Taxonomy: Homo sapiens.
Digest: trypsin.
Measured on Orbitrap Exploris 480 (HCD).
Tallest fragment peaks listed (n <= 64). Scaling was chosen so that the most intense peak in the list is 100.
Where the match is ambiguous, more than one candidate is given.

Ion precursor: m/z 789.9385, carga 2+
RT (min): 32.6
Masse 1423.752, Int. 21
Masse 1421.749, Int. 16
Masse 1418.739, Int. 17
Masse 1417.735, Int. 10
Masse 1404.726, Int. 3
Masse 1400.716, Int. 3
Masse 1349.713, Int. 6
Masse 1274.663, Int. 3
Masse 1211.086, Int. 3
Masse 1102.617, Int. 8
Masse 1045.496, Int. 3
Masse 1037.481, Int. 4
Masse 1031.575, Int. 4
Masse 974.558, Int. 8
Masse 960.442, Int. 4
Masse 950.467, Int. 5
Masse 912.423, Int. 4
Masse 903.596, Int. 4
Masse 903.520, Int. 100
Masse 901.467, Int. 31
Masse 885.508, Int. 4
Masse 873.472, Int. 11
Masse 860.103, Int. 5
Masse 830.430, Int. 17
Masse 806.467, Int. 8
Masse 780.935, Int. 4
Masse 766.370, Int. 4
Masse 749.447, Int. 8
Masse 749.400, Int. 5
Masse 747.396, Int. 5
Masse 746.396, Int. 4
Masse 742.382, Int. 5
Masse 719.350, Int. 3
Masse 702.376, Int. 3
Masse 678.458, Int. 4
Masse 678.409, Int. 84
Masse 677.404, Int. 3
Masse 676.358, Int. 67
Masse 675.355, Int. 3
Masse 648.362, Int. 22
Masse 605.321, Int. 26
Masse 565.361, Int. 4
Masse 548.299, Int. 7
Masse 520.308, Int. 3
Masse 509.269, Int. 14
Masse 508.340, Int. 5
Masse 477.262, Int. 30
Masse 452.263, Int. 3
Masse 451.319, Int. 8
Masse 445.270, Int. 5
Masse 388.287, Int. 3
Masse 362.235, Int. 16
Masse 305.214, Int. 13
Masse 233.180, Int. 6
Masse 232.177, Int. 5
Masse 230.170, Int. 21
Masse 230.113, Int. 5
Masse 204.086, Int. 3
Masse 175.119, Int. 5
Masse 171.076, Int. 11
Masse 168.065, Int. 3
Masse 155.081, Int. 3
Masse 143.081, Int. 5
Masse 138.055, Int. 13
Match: [TMTpro]-GDAGAPGAP[Oxidation]GGK[TMTpro] (prob. 90%)
Modified residues: a TMTpro tag on the N-terminus, oxidation on P9 and a TMTpro tag on K12
Theoretical neutral mass: 1577.8659 Da
Precursor error: -2.2 ppm
Cleavages seen: 11 of 11
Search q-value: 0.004
Species: Homo sapiens
Precursor neutral mass: 1577.862 Da
Residues the ladder does not order: none
Identified fragments:
m/z 143.081: internal-P[Oxidation]G-CO
m/z 155.081: internal-PG
m/z 171.076: internal-P[Oxidation]G
m/z 305.214: cleaved tag
m/z 362.235: b1
m/z 451.319: y1
m/z 452.263: y7²⁺
m/z 477.262: b2
m/z 508.340: y2
m/z 520.308: a3
m/z 548.299: b3
m/z 565.361: y3
m/z 605.321: b4
m/z 648.362: a5
m/z 676.358: b5
m/z 678.409: y4
m/z 749.447: y5
m/z 780.935: precursor-H2O²⁺
m/z 806.467: y6
m/z 830.430: b7
m/z 873.472: a8
m/z 901.467: b8
m/z 903.520: y7
m/z 974.558: y8
m/z 1031.575: y9
m/z 1102.617: y10